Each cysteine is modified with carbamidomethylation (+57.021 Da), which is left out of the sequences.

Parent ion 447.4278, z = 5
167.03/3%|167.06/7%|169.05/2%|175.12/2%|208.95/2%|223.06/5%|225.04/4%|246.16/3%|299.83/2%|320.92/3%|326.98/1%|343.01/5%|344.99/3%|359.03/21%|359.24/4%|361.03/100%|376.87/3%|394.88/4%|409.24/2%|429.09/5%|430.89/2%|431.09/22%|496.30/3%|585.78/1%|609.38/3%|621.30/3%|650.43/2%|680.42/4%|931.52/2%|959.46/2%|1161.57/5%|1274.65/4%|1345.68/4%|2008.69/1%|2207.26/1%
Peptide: KSGVTDHYALDDNHALHLAR 0.99
PTMs: none
Calculated monoisotopic mass: 2232.1036 Da
Precursor error: -0.4 ppm
Matched intensity: 18%
Bond coverage: 12 of 19
Fragment ions: 175.12: y1 | 246.16: y2 | 359.24: y3 | 496.30: y4 | 609.38: y5 | 680.42: y6 | 409.24: y7++ | 931.52: y8 | 1161.57: y10 | 1274.65: y11 | 1345.68: y12 | 621.30: y16+++ | 959.46: b9 | 585.78: b11-NH3++

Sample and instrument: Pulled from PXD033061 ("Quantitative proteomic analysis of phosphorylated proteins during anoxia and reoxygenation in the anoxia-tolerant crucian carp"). The sample under study is from Carassius carassius. Experimental condition: material: brain; extract: phosphopeptides (TiO2 enrichment). Protease: trypsin. The data come from Q Exactive.